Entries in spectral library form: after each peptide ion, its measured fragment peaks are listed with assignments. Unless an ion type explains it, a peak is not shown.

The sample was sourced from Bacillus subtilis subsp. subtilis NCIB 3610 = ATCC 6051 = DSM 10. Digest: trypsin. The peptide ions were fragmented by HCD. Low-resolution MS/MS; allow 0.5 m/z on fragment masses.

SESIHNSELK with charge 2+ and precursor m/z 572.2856
927.4;72[y8] 884.3;32[b8] 728.2;31[y6 M+1] 727.2;78[y6] 668.4;26[b6] 590.3;38[y5] 563.6;66[precursor-H2O++] 554.1;98[b5] 529.3;26[y9++] 526.2;22[a5]
476.3;25[y4] 464.1;100[y8++] 420.9;28[y7++] 364.3;44[y6++] 304.1;50[b3] 286.1;47[b3-H2O] 260.2;76[y2] 217.1;63[b2]
Posterior probability: 0.99

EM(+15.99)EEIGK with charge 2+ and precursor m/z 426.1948
722.2;5[y6] 576.2;13[y5 M+1] 575.2;69[y5] 518.1;4[b4-H2O M+1] 517.1;20[b4-H2O] 447.2;4[y4 M+1] 446.2;21[y4] 428.3;13[y4-H2O] 406.1;4[b3] 389.0;4[b3-H2O M+1]
388.1;31[b3-H2O] 361.8;7[y6++] 317.2;50[y3] 277.2;7[b2] 259.1;84[b2-H2O] 204.2;100[y2]
Posterior probability: 0.99

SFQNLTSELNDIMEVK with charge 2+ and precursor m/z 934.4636
1177.5;77[y10] 961.4;60[y8] 590.2;68[b5] 506.2;100[y4] 477.2;77[b4] 375.2;54[y3] 363.1;52[b3] 246.1;63[y2] 235.2;73[b2]
Posterior probability: 0.99